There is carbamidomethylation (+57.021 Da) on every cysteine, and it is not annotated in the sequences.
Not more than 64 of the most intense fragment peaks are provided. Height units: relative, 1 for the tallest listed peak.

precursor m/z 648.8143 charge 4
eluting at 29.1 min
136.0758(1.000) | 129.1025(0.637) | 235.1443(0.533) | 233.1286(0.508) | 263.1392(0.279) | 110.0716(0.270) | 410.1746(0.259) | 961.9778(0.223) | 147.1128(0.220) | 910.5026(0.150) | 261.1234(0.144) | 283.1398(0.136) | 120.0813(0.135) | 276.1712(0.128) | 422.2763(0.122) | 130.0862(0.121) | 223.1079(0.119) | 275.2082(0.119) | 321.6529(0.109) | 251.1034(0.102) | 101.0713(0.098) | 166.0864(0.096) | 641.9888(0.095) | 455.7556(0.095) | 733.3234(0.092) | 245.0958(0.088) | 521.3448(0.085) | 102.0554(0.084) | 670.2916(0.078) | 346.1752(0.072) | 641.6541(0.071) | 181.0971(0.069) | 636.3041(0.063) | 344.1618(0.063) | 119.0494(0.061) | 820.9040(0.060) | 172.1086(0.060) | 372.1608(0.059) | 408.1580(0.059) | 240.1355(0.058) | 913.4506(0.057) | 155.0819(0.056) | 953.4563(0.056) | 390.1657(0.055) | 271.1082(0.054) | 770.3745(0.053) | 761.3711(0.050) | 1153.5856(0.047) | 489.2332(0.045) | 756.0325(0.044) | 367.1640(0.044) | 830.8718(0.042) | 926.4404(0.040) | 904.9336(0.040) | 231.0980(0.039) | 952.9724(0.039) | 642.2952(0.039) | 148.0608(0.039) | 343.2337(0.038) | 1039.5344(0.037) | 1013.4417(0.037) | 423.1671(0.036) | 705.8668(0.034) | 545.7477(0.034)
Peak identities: 147.1128 is y1 | 275.2082 is y2 | 422.2763 is y3 | 521.3448 is y4 | 910.5026 is y7 | 455.7556 is y7++ | 1153.5856 is y9 | 705.8668 is y11++ | 820.9040 is y13++ | 913.4506 is y15++ | 961.9778 is y16++ | 641.6541 is y16+++ | 263.1392 is b2 | 410.1746 is b3 | 670.2916 is b5 | 129.1025 is y1-H2O | 130.0862 is y1-NH3 | 904.9336 is y15-NH3++ | 952.9724 is y16-H2O++ | 953.4563 is y16-NH3++ | 346.1752 is b3-CH4SO | 235.1443 is a2 | 642.2952 is a5 | 155.0819 is int PG | 231.0980 is int TE | 233.1286 is int PY-CO | 245.0958 is int M(+15.99)P | 261.1234 is int PY | 276.1712 is int FK | 283.1398 is int PGQ | 344.1618 is int VM(+15.99)P | 390.1657 is int EPY | 408.1580 is int M(+15.99)PY | 489.2332 is int PYEV | 636.3041 is int PYEVF | 101.0713 is Imm-Q | 102.0554 is Imm-E | 120.0813 is Imm-F | 136.0758 is Imm-Y | 641.9888 is y16+++ 13C
Possible identities:
1. YVM(+15.99)PYPGQTEEKNEPYEVFKK 99%
Calculated monoisotopic mass: 2591.2254 Da
Intensity explained: 79%
Backbone bonds with an ion: 12 of 20
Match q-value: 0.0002
Source protein: Alpha-2-macroglobulin (LOC106580921, A0A1S3NRT6)
Precursor neutral mass: 2591.228 Da
Order taken from the database: Y1-V2, P4-Y5, G7-Q8, T9-E10, E11-K12, N13-E14, P15-E17

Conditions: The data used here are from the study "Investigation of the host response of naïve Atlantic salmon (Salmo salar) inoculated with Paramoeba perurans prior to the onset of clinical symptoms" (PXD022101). This sample is of Salmo salar origin. Experimental condition: material: blood serum. Digestion protease: trypsin. The fragmentation method was HCD, and the measurements were made on Q Exactive.